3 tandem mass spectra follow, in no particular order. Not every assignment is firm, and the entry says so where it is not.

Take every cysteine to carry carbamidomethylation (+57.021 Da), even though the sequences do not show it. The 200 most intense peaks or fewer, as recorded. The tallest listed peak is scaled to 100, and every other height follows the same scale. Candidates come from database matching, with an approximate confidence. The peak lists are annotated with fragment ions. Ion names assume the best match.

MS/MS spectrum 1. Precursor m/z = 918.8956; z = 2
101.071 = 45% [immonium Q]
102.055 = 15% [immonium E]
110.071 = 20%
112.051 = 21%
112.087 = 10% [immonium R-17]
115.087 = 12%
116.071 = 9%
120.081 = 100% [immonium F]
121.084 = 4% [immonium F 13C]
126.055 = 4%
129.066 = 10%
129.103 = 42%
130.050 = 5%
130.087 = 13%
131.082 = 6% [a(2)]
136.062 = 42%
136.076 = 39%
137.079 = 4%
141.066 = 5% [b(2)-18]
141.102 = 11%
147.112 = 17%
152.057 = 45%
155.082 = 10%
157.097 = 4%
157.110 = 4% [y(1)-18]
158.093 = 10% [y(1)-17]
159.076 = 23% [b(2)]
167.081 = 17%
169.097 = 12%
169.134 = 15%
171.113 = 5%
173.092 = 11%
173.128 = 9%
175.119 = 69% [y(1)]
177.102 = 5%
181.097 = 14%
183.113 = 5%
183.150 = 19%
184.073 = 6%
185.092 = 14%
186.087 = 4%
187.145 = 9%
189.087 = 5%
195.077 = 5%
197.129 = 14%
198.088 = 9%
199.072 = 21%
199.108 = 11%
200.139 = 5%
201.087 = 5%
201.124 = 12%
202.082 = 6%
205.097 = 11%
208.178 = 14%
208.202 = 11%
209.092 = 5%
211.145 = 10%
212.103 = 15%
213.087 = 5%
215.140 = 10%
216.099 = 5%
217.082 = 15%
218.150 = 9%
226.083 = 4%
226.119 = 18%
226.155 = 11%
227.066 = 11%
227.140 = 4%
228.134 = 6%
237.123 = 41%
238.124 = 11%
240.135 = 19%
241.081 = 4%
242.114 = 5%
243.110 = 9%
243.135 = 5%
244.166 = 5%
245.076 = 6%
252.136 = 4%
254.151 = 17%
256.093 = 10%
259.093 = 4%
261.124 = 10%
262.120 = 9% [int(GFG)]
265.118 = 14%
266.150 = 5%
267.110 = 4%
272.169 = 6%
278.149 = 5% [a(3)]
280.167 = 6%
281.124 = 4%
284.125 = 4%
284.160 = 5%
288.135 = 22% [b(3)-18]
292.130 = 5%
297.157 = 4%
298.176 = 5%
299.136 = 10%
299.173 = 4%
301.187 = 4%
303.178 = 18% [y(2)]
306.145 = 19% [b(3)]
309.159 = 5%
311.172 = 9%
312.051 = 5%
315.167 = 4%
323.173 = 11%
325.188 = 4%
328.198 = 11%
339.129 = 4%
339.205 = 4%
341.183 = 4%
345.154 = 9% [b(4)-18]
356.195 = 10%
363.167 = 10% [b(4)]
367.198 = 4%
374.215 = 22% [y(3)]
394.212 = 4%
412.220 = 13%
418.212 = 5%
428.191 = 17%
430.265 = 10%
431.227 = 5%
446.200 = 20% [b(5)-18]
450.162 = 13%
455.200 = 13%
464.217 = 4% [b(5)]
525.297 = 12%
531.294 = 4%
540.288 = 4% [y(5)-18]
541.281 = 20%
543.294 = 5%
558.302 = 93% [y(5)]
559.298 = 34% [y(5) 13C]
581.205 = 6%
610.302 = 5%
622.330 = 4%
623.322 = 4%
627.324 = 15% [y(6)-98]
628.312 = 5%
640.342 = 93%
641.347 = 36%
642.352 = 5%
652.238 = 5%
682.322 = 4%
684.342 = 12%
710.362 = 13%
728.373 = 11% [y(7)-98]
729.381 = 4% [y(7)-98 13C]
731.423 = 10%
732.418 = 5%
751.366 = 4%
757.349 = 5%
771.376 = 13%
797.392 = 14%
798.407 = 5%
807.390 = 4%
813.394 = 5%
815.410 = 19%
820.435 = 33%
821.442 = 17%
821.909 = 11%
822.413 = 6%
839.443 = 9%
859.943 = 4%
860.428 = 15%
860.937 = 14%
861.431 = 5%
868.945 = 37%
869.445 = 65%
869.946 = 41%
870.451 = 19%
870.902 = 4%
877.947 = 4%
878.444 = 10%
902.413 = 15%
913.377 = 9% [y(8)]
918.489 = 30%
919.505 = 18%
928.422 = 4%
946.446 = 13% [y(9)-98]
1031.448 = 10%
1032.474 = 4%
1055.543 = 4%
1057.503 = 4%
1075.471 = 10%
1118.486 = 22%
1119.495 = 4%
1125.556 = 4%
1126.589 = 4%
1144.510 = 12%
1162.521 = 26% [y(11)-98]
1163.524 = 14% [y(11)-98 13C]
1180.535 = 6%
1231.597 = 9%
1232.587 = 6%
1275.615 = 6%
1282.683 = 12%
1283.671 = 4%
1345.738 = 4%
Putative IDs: {"TGFGTLSEMSTS[+79.9663]PSAQR": "95%"}
Chemical formula: C72H118N21O31PS
Error: +0.3 ppm
Bond coverage: 9 of 16
Neutral mass: 1835.777 Da

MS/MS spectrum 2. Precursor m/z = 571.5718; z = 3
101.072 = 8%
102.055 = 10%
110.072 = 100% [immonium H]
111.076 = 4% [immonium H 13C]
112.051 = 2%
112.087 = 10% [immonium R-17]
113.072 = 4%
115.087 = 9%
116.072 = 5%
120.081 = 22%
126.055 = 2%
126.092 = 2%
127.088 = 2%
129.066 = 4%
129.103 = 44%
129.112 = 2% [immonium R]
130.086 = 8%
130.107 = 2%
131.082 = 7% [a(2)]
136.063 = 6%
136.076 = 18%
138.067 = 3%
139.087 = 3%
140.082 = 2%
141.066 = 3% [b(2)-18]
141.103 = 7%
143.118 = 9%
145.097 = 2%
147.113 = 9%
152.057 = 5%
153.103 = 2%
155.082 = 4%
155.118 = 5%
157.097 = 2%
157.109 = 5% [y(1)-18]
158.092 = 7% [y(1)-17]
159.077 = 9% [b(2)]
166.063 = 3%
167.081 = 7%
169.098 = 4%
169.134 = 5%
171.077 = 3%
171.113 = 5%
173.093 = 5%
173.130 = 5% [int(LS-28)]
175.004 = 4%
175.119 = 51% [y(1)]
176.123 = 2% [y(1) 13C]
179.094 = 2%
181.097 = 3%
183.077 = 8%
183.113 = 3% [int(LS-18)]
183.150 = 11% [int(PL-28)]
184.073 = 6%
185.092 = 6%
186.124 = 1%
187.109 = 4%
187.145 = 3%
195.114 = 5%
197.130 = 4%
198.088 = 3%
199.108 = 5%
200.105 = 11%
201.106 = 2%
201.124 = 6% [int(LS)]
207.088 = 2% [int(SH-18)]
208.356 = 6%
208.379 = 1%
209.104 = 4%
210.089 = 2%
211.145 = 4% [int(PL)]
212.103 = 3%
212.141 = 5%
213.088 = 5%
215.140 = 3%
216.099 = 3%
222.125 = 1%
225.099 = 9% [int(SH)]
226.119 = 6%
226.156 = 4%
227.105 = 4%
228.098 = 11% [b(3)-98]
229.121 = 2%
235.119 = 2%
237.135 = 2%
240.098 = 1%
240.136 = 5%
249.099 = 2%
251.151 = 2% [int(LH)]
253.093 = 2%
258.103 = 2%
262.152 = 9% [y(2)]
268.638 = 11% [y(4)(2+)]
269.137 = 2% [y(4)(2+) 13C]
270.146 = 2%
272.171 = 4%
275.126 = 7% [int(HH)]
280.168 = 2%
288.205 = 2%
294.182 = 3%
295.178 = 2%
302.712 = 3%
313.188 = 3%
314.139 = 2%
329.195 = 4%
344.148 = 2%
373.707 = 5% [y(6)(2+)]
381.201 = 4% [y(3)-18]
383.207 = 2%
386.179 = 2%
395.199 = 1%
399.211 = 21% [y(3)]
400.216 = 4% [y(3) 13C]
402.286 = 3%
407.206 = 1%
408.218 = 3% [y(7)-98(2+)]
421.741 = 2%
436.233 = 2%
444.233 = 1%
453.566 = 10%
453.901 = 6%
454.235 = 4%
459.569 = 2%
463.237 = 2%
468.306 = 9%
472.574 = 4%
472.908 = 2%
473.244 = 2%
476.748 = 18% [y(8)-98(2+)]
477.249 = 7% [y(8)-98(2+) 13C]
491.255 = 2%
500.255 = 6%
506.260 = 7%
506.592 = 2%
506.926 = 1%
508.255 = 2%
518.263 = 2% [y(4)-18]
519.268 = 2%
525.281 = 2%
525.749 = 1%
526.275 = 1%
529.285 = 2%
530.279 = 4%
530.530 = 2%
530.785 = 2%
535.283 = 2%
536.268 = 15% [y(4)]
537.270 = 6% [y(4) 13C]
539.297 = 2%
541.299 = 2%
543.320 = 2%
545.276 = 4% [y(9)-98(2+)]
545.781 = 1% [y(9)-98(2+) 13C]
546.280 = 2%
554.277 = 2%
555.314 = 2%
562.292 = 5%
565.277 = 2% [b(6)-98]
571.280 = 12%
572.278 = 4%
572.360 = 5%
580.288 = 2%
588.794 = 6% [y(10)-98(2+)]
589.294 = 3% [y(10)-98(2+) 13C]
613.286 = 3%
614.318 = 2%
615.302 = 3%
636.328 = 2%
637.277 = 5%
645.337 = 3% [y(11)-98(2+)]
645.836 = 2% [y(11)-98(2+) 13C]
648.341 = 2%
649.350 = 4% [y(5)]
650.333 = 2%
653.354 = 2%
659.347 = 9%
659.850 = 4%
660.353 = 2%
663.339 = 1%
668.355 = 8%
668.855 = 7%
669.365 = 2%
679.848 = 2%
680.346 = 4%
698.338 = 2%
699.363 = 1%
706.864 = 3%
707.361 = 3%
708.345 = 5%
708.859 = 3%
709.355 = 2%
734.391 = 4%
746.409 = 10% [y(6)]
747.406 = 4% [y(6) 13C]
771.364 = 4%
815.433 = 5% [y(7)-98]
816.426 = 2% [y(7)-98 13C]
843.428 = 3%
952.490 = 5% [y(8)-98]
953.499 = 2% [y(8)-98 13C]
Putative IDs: {"TGS[+79.9663]LSHHS[+79.9663]PLHHSR": "95%"}
Chemical formula: C65H103N25O26P2
Error: -2.7 ppm
Bond coverage: 7 of 13
Neutral mass: 1711.694 Da

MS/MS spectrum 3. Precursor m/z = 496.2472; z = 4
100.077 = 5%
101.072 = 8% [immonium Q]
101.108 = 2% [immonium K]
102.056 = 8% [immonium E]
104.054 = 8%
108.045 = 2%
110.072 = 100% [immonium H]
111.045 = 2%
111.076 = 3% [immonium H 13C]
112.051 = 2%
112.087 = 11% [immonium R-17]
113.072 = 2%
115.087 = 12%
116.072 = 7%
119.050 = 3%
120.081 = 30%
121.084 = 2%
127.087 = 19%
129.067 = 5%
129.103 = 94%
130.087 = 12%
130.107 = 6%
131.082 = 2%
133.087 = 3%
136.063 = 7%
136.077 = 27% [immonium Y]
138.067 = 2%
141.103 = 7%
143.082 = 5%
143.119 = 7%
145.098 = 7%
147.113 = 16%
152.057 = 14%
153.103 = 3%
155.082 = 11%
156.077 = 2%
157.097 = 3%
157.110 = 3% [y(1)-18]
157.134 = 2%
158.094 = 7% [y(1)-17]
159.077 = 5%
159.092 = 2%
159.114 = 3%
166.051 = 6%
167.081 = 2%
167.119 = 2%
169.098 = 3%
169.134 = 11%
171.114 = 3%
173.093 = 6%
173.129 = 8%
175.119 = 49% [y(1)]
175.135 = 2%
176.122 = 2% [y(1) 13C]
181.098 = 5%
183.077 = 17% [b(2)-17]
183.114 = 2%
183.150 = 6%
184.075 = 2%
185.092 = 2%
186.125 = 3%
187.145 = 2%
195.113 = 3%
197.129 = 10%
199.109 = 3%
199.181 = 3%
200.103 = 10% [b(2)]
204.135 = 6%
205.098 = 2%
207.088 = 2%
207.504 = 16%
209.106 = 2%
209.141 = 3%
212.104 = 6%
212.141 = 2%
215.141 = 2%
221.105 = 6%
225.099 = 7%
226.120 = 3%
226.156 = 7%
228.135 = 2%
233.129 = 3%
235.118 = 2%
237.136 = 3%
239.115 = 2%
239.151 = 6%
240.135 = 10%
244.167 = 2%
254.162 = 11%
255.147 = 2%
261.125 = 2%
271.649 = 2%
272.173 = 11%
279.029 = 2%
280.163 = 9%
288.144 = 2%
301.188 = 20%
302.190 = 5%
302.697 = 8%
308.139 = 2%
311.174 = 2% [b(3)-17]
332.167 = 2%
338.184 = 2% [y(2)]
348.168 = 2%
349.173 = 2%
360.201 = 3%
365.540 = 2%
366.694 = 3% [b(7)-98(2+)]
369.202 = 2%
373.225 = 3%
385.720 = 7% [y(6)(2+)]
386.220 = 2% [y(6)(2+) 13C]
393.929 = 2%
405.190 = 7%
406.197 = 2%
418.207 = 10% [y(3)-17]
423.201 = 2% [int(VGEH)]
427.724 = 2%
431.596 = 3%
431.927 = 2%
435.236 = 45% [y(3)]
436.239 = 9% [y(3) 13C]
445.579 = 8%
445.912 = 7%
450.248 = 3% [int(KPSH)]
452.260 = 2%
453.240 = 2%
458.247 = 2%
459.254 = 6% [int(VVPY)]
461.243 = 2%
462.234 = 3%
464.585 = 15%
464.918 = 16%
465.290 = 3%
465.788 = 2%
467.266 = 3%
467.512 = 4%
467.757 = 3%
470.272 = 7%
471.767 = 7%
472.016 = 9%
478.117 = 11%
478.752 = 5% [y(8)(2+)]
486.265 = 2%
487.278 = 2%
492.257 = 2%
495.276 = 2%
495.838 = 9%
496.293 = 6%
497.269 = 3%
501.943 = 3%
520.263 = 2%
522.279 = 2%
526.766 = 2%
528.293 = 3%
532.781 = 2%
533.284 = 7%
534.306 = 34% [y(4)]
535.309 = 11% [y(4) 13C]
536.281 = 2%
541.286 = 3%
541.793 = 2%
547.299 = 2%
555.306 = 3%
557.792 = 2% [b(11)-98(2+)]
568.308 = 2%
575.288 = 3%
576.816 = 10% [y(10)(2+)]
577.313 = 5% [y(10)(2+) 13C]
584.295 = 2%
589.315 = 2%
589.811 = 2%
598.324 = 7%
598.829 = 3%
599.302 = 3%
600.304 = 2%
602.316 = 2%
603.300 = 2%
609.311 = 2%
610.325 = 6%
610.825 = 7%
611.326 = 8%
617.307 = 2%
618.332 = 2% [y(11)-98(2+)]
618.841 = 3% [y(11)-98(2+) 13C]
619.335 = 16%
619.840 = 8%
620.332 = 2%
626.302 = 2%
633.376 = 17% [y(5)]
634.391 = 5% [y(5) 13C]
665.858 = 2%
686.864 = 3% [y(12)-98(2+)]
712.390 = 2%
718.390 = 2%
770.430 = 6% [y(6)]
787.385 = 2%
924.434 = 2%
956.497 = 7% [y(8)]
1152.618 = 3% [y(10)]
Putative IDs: {"AQKPSHT[+79.9663]PVGEHVVPYR": "80%", "AQKPS[+79.9663]HTPVGEHVVPYR": "15%"}
Same sequence; the site is what is uncertain.
Neutral mass: 1980.960 Da

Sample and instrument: Sample source (organism): Neurospora crassa. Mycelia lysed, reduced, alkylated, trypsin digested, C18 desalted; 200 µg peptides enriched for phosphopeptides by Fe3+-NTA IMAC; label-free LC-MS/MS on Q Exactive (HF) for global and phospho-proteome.